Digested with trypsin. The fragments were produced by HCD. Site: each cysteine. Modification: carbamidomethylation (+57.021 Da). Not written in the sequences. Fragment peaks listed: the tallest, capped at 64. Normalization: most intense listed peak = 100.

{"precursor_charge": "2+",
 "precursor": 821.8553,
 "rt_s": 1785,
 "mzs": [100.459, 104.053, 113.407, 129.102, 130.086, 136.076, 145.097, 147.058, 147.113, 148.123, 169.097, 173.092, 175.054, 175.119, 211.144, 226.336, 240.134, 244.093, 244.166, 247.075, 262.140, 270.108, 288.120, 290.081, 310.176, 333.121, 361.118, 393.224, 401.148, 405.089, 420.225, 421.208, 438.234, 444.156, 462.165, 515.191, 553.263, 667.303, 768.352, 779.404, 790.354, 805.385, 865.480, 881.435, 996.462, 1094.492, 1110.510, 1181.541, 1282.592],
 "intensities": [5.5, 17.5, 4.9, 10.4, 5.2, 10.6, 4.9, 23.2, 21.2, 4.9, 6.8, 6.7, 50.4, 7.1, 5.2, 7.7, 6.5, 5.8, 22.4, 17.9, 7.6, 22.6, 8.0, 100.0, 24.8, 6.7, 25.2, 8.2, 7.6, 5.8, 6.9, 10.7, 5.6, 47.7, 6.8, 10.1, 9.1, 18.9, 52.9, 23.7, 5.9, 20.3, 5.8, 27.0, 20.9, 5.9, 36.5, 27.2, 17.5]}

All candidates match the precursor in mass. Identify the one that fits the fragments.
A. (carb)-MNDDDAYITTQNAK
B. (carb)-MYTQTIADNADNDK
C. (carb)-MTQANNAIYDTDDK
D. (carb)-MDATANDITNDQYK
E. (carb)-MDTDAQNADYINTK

The answer is (carb)-MDATANDITNDQYK, option D.

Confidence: 90%
Assignments: 104.053 = imm(M), 129.102 = y1-H2O, 130.086 = y1-NH3, 136.076 = imm(Y), 145.097 = internal AT-CO, 147.058 = a1, 147.113 = y1, 173.092 = internal AT, 175.054 = b1, 244.093 = internal DQ, 270.108 = internal DAT-H2O, 288.120 = internal DAT, 290.081 = b2, 310.176 = y2, 333.121 = a3, 361.118 = b3, 420.225 = y3-H2O, 421.208 = y3-NH3, 438.234 = y3, 444.156 = b4-H2O, 462.165 = b4, 515.191 = b5-H2O, 553.263 = y4, 667.303 = y5, 768.352 = y6, 881.435 = y7, 996.462 = y8, 1110.510 = y9, 1181.541 = y10, 1282.592 = y11